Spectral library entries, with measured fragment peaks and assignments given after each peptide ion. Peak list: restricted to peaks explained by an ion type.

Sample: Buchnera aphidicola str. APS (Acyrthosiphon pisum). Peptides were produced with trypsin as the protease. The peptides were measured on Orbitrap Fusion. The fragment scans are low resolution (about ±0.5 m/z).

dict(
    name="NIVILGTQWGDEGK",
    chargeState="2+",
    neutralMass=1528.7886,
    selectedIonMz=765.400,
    peaks=[(129.1, 44, "y1-H2O"), (147.1, 23, "y1"), (159.1, 37, "imm(W)"), (187.2, 28, "y2-NH3"), (200.1, 100, "a2"), (228.1, 60, "b2"), (327.2, 71, "b3"), (440.4, 22, "b4"), (489.3, 24, "y9^2"), (505.5, 23, "y5"), (691.4, 24, "y6"), (920.6, 25, "y8"), (977.5, 63, "y9"), (1090.5, 35, "y10"), (1203.7, 26, "y11")]
)
Conf.: confident, 99%

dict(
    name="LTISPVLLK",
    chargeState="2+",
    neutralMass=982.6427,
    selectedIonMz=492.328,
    peaks=[(129.1, 44, "y1-H2O"), (147.1, 34, "y1"), (187.2, 100, "a2"), (197.2, 47, "b2-H2O"), (215.1, 55, "b2"), (310.3, 42, "b3-H2O"), (373.3, 34, "y3"), (397.3, 40, "b4-H2O"), (569.5, 64, "y5"), (656.5, 75, "y6"), (657.5, 17, "y6+i"), (769.6, 93, "y7"), (770.5, 19, "y7+i"), (870.6, 41, "y8")]
)
Conf.: confident, 99%